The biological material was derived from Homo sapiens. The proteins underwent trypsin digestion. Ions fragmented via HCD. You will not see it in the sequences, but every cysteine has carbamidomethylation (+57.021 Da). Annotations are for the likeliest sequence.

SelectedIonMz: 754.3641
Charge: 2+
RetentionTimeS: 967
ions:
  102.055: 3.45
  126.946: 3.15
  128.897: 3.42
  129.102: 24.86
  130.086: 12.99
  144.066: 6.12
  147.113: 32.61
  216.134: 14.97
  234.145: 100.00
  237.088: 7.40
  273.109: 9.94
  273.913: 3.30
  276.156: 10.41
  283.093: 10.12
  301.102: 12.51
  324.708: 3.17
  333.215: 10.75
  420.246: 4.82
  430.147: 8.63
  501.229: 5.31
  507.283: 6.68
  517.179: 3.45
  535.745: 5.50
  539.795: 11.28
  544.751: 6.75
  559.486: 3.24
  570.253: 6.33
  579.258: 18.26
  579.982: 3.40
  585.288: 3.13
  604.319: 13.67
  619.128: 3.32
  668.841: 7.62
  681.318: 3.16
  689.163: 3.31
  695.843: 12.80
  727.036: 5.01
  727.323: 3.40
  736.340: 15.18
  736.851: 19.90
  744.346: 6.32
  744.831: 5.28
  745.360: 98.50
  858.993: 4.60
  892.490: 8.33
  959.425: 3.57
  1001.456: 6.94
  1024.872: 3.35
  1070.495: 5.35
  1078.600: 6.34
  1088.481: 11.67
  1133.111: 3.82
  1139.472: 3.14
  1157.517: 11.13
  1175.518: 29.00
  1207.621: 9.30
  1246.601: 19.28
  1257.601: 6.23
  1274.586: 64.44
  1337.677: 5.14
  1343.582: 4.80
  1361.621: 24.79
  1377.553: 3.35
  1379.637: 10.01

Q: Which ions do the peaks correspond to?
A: 102.055 immonium E, 129.102 y1-H2O, 130.086 y1-NH3, 144.066 a1, 147.113 y1, 216.134 y2-H2O, 234.145 y2, 273.109 a2, 283.093 b2-H2O, 301.102 b2, 333.215 y3, 420.246 y4, 430.147 b3, 501.229 b8++, 507.283 y5, 517.179 b4, 535.745 b9-H2O++, 539.795 y10++, 544.751 b9++, 579.258 b10-H2O++, 604.319 y11++, 668.841 y12++, 681.318 b12++, 745.360 precursor-H2O++, 892.490 y8, 1001.456 b8, 1070.495 b9-H2O, 1078.600 y10, 1088.481 b9, 1157.517 b10-H2O, 1175.518 b10, 1207.621 y11, 1246.601 a11, 1274.586 b11, 1361.621 b12

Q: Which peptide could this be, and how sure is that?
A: [+42.0106]-EEESVRTQSSVSK (99%)

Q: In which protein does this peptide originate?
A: Synaptopodin-2 (SYNPO2, Q9UMS6), residues 540 to 552.

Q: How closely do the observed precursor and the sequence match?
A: A theoretical m/z of 754.3654 puts the error at -1.7 ppm.